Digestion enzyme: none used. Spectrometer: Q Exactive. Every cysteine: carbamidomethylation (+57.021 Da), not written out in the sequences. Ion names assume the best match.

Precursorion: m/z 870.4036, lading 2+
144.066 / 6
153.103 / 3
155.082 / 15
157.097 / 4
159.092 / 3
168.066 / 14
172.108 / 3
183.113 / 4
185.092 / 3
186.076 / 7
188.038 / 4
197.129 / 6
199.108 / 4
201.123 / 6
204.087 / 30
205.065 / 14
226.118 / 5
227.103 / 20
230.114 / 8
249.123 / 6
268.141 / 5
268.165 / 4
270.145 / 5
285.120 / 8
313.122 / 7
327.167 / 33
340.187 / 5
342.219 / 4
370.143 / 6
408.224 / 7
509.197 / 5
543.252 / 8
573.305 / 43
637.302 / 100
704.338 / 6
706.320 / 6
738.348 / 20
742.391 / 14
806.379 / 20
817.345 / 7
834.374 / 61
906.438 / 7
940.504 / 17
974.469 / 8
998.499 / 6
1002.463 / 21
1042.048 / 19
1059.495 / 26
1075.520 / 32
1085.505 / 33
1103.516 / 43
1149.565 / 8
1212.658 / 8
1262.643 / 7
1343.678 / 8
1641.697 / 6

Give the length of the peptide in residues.
It has 15 residues.

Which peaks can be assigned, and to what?
637.302 y6, 834.374 b6, 573.305 y6-CH4SO, 1103.516 b9, 1085.505 b9-H2O, 327.167 internal ATPG, 1075.520 a9, 1002.463 b8, 738.348 y7, 806.379 y14^2, 155.082 internal PG, 205.065 internal GM(+15.99), 974.469 a8, 543.252 b4, 817.345 b6-NH3, 906.438 y9, 313.122 y2, 370.143 y3, 706.320 b5, 249.123 y2-CH4SO, 270.145 internal PAT, 268.141 b2-NH3, 226.118 internal QP, 199.108 internal TP, 268.165 internal PGL

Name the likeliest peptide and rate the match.
QREEYQPATPGLGM(+15.99)F (99%)

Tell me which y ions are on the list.
y2, y3, y6, y7, y9 and y14.

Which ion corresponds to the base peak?
Assignment for m/z 637.302: y6, i.e. the last 6 residues (PGLGMF), charge 1+.